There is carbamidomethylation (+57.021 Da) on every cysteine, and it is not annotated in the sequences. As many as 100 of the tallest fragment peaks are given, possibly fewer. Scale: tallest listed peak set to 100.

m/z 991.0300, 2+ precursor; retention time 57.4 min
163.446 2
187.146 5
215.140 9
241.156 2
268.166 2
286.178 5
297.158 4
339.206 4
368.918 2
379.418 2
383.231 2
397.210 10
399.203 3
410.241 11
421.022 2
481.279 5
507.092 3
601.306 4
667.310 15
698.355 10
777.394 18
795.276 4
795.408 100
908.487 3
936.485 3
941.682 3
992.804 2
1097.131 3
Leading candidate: TLAAAAQ(+0.98)QGFLLPPGFSYK - 45%; TLAAAAQQ(+0.98)GFLLPPGFSYK - 40%
Too few site-determining ions to place the modification firmly.
Observed mass: 1980.045 Da
Identified fragments under the best match:
y7	795.408
b5-H2O	410.241
y6	698.355
y3	397.210
b2	215.140
b6-H2O	481.279
b3	286.178
a2	187.146
y5	601.306
b4-H2O	339.206
y8	908.487
internal PPGF	399.203
b3-H2O	268.166

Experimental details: The sample originates from Homo sapiens. Digestion protease: trypsin. Ions fragmented via HCD.